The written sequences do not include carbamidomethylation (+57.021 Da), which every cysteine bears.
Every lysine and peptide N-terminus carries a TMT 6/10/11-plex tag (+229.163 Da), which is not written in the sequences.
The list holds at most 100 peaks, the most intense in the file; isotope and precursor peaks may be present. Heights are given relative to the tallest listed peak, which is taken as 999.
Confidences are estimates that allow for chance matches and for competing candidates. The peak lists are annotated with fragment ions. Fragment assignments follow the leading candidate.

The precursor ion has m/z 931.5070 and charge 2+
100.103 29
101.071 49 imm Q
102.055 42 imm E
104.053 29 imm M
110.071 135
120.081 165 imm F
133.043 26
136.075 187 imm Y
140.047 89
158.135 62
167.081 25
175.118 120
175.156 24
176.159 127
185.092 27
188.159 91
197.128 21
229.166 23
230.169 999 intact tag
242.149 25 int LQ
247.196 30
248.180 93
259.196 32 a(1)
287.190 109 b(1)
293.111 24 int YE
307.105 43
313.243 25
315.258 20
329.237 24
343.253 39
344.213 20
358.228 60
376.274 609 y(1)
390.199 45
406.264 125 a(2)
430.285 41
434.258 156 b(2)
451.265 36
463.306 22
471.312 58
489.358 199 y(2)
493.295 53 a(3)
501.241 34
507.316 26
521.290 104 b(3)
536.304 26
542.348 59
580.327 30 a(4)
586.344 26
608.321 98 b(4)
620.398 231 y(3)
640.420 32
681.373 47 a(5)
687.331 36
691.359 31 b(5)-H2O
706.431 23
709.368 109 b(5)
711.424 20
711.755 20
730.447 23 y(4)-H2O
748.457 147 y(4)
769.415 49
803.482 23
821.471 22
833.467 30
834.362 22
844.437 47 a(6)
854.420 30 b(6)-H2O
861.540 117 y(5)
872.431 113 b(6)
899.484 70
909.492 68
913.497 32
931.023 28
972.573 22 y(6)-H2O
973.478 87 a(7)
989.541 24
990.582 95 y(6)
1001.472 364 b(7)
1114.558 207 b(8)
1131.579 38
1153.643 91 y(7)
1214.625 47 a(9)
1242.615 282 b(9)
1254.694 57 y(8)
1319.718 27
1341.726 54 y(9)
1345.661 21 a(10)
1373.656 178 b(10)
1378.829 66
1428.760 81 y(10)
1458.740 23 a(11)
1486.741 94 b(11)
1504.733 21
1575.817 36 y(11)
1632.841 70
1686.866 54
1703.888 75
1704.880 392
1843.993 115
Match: GFSSTYELQMLK, confident, 99%
Cleavages seen: 11 of 11
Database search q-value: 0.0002
Protein: ERAP1-like C-terminal domain-containing protein (NEMVEDRAFT_v1g176156, A7T175)
Protein's organism: Nematostella vectensis
Precursor neutral mass: 1860.999 Da
Stretches of unproven order: none

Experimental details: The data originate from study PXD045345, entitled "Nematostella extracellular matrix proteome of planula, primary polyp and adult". The sample material stems from Nematostella vectensis. Sample details: material: decellularized mesoglea (extracellular matrix). Peptides were produced with trypsin as the protease. The peptides were measured on Q Exactive.